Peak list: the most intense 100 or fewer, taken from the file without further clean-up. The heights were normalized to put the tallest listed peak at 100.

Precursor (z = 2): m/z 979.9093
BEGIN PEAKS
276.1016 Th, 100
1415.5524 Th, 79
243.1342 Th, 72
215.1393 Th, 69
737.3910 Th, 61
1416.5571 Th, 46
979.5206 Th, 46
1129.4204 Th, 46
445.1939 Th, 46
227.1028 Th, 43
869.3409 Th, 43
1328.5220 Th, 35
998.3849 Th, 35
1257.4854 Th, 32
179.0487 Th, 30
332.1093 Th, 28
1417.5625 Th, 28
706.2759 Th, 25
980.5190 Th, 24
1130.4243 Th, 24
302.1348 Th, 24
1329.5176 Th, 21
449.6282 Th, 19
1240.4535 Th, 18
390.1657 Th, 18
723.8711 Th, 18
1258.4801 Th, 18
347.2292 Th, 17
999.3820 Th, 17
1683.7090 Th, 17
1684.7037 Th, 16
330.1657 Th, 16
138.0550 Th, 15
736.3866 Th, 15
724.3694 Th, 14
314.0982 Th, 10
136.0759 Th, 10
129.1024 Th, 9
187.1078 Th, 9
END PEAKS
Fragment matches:
179.0487	y1+ +C(+57.02)
276.1016	y2+ +P
706.2759	y5+ +C(+57.02)RN
869.3409	y6+ +Y
998.3849	y7+ +E
1129.4204	y8+ +M
1257.4854	y9+ +Q
1328.5220	y10+ +A
1415.5524	y11+ +S
243.1342	b2+ +LE
330.1657	b3+ +S
445.1939	b4+ +D
1683.7090	b14+
1240.4535	y9-NH3+
215.1393	a2+
187.1078	internal VS
302.1348	internal SDV
314.0982	internal ESD-H2O
332.1093	internal ESD
136.0759	imm Y
999.3820	y7+ M+1
1130.4243	y8+ M+1
1258.4801	y9+ M+1
1329.5176	y10+ M+1
1416.5571	y11+ M+1
1417.5625	y11+ M+2
1684.7037	b14+ M+1
Top candidate: LESDVSAQMEYC(+57.02)RNPC(+57.02)
P(correct): 99%
Other possibilities: none found
PTMs: carbamidomethylation on C12 and carbamidomethylation on C16
Molecular formula: C78H123N23O30S3
Calculated monoisotopic mass: 1957.7968 Da
Precursor error: +3.7 ppm
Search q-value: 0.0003
Measured neutral mass: 1957.804 Da
Peptide ends: one end was not made by the enzyme
Order taken from the database: L1-E2, C12-N14

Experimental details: The sample derives from Equus caballus. Sample details: material: synovial fluid; extract: ProteoMiner depleted. Protease: trypsin. Run on Q Exactive.